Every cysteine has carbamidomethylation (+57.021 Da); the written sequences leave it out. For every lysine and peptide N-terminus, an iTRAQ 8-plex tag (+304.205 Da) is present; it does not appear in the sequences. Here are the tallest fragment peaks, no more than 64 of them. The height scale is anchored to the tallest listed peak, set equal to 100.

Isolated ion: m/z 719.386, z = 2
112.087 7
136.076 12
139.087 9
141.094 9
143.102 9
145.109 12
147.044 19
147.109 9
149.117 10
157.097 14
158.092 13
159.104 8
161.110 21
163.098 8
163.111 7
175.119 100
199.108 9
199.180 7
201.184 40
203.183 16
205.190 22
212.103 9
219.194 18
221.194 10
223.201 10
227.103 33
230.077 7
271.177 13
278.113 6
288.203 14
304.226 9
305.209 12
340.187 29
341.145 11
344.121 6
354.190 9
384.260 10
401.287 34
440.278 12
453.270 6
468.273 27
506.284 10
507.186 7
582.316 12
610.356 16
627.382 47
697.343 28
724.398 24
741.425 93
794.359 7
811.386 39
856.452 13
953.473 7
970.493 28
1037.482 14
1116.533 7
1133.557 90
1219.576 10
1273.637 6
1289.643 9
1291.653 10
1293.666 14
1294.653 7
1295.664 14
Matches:
1) YNDNPELLR, very strong, 99%
Modified residues: only the fixed ones; Molecular formula: C56[13C]7H100N17[15N]O20; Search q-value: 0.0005; Organism: Phaeodactylum tricornutum; Residues whose order the peaks leave open: P5-E6
Peak annotations:
112.087,imm. R-NH3
136.076,imm. Y
158.092,y1-NH3
175.119,y1
199.108,int. PE-CO
212.103,int. NP
227.103,int. PE
230.077,int. ND
271.177,y2-NH3
288.203,y2
340.187,int. PEL
341.145,int. NPE
344.121,int. NDN
384.260,y3-NH3
401.287,y3
440.278,a1
453.270,int. PELL
468.273,b1
582.316,b2
610.356,y5-NH3
627.382,y5
697.343,b3
724.398,y6-NH3
741.425,y6
794.359,b4-NH3
811.386,b4
856.452,y7
953.473,y8-NH3
970.493,y8
1037.482,b6

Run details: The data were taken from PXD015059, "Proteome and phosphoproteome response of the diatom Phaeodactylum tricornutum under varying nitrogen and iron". Species sampled: Phaeodactylum tricornutum. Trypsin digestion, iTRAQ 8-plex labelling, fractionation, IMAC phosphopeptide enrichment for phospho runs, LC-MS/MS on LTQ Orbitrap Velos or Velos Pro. Conditions of this sample: material: cells. Protein cleavage by trypsin. Data were collected on LTQ Orbitrap Velos.